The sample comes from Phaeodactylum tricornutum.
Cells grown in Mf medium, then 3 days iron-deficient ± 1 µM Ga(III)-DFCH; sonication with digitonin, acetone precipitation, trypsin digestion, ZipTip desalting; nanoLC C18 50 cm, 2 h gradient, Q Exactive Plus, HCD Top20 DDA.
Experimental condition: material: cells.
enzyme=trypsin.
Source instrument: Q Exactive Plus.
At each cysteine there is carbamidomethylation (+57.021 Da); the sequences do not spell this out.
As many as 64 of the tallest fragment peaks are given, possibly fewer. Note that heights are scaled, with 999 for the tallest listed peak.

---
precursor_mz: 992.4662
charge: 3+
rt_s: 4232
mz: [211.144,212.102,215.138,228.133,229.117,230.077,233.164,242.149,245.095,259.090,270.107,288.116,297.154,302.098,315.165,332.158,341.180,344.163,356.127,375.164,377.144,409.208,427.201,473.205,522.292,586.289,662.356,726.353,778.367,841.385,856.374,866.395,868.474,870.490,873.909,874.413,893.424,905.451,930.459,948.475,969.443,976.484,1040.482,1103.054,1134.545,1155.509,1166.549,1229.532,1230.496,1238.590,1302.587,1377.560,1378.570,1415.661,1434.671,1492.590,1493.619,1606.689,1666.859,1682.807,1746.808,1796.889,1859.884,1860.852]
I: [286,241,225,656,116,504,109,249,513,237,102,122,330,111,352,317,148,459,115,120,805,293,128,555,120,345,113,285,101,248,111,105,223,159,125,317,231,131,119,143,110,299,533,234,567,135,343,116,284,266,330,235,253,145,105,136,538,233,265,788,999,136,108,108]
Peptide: LNSAEEPM[+15.9949]VELPYALFDAQDEFM[+15.9949]RK
How sure: 0.99
Elemental formula: C131H199N31O44S2
Calculated mass: 2974.3729 Da
Share of listed intensity explained: 47%
Backbone bonds with an ion: 11 of 24
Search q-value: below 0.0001
Observed mass: 2974.377 Da
Residues whose order the peaks leave open: L1-N2, A4-E6, P7-E10, P12-A14, L15-F16, E21-K25
Ion assignments: {"b2": 228.13, "internal-SAE-18": 270.11, "internal-SAE": 288.12, "b3-18": 297.15, "b3": 315.17, "internal-PYA": 332.16, "internal-PM[+15.9949]V": 344.16, "internal-EPM[+15.9949]V": 473.21, "internal-PM[+15.9949]VEL": 586.29, "y5-64": 662.36, "y5": 726.35, "y6": 841.39, "y14(2+)": 873.91, "y15(2+)": 930.46, "y7": 969.44, "y8-64": 976.48, "y8": 1040.48, "y19-64(2+)": 1134.55, "y9": 1155.51, "y19(2+)": 1166.55, "y11": 1415.66, "y14-64": 1682.81, "y14": 1746.81, "y15": 1859.88}